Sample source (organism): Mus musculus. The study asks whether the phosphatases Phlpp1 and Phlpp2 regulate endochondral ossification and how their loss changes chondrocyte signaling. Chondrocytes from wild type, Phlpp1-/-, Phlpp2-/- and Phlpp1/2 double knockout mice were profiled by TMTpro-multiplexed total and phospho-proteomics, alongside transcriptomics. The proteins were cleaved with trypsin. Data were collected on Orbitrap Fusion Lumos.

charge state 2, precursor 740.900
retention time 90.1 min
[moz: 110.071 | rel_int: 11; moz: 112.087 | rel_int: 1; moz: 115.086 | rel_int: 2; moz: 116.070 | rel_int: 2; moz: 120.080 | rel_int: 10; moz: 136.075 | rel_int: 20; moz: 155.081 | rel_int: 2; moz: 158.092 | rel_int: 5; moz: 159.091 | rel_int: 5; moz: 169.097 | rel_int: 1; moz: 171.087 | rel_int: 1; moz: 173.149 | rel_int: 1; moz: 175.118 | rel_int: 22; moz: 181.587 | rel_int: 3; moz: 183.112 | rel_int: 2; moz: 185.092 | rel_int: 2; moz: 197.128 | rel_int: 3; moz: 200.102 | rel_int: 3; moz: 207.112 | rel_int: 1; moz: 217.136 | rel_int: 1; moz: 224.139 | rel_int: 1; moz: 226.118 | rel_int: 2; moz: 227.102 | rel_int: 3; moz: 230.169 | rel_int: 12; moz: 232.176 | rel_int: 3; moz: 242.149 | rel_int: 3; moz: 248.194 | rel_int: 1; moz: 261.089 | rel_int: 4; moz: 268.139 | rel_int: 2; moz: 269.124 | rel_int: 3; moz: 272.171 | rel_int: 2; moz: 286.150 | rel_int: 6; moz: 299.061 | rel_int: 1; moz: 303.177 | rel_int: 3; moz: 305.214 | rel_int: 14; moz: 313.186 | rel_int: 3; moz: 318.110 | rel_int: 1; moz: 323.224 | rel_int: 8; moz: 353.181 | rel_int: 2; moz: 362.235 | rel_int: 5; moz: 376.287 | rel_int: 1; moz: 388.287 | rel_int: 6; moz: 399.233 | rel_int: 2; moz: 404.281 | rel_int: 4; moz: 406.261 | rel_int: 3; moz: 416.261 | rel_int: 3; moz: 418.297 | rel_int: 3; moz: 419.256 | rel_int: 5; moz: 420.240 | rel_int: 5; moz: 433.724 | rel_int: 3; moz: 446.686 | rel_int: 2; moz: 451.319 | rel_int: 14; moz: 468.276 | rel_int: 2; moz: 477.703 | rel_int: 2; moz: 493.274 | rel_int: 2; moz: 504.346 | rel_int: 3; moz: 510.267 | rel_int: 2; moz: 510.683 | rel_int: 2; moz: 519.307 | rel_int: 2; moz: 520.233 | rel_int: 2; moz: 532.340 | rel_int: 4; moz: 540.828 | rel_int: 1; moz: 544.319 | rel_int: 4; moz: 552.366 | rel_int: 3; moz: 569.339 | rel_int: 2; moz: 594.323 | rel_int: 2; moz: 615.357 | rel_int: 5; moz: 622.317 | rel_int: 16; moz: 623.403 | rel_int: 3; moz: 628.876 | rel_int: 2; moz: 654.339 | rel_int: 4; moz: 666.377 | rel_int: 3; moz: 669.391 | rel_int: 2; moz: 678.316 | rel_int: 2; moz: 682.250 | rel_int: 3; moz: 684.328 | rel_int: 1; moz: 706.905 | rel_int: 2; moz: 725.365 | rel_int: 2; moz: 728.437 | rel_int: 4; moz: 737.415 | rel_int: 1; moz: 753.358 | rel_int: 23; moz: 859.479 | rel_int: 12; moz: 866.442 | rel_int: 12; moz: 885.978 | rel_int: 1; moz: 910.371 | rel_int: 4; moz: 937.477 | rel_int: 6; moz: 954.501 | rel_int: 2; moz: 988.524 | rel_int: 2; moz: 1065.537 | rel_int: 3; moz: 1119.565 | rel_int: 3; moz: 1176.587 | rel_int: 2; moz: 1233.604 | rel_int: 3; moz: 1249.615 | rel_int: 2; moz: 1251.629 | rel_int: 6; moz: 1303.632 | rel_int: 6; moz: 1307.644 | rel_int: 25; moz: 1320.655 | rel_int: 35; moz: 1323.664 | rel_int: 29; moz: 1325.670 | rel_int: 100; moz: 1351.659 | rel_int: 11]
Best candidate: [TMTpro]-GMEMLAQLQR (confidence 99%)
Mods: a TMTpro tag on the N-terminus
Share of listed intensity explained: 27%
Bond coverage: 9 of 9
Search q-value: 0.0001
Residues the ladder does not order: none
Matched peaks: y1 = 175.118 | y2 = 303.177 | y3 = 416.261 | y4 = 544.319 | y5 = 615.357 | y6 = 728.437 | y7 = 859.479 | y8 = 988.524 | y9 = 1119.565 | b1 = 362.235 | b2 = 493.274 | b3 = 622.317 | b4 = 753.358 | b5 = 866.442 | b6 = 937.477 | b7 = 1065.537 | y1-17 = 158.092 | y2-17 = 286.150 | y3-17 = 399.233 | a3 = 594.323 | a4 = 725.365 | LAQ internal = 313.186 | imm(R-17) = 112.087 | cleaved tag = 305.214